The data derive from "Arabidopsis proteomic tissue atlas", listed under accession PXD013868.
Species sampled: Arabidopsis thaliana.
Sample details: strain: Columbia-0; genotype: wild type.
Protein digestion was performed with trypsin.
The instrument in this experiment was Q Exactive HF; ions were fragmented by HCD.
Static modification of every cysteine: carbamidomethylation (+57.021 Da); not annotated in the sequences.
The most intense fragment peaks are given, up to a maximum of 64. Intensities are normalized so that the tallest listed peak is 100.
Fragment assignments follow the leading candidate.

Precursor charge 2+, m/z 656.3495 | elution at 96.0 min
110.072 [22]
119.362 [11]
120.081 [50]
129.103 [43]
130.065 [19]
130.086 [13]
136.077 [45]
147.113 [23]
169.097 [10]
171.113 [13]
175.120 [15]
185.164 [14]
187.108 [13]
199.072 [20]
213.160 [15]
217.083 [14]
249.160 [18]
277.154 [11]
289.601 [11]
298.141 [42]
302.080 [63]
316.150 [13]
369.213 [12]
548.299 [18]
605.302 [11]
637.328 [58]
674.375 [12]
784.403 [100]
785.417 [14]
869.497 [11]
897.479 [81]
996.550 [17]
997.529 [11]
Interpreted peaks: 175.120 is y1, 637.328 is y5, 784.403 is y6, 897.479 is y7, 996.550 is y8, 217.083 is b2, 316.150 is b3, 199.072 is b2-H2O, 298.141 is b3-H2O, 169.097 is SV-H2O internal, 185.164 is VL-CO internal, 187.108 is SV internal, 213.160 is VL internal, 249.160 is YL-CO internal, 277.154 is YL internal, 120.081 is Imm-F, 136.077 is Imm-Y
Call: ESVVLFGEYLR
Probability correct: 99%
Lower-ranked matches: none in contention
Mods: none | Chemical formula: C61H94N14O18 | Calculated mass: 1310.6871 Da | Error: -2.0 ppm | Share of listed intensity explained: 64% | Neutral mass: 1310.684 Da | Order not fixed by the main ion series: E1-S2, G7-L10